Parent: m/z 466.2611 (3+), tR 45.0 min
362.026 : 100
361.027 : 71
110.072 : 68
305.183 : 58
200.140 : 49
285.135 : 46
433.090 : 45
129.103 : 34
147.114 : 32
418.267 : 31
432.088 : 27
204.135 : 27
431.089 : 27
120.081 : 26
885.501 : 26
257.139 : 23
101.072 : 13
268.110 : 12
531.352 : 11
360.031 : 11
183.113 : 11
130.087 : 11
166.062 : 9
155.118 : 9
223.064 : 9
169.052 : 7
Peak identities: 147.114 y1+, 204.135 y2+, 305.183 y3+, 418.267 y4+, 531.352 y5+, 885.501 y8+, 129.103 y1-H2O+, 130.087 y1-NH3+, 200.140 a2+, 257.139 internal FH-CO, 285.135 internal FH, 101.072 immonium Q, 110.072 immonium H, 120.081 immonium F
Match: NLFHPEQLITGK (99%)
Calculated monoisotopic mass: 1395.7510 Da; Intensity explained: 57%; Bond coverage: 6 of 11; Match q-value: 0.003; Neutral mass: 1395.761 Da

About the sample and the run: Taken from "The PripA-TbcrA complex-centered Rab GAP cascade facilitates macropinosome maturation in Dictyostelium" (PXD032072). Sample from Dictyostelium discoideum. Protein cleavage by trypsin. Run on Q Exactive, fragmented with HCD.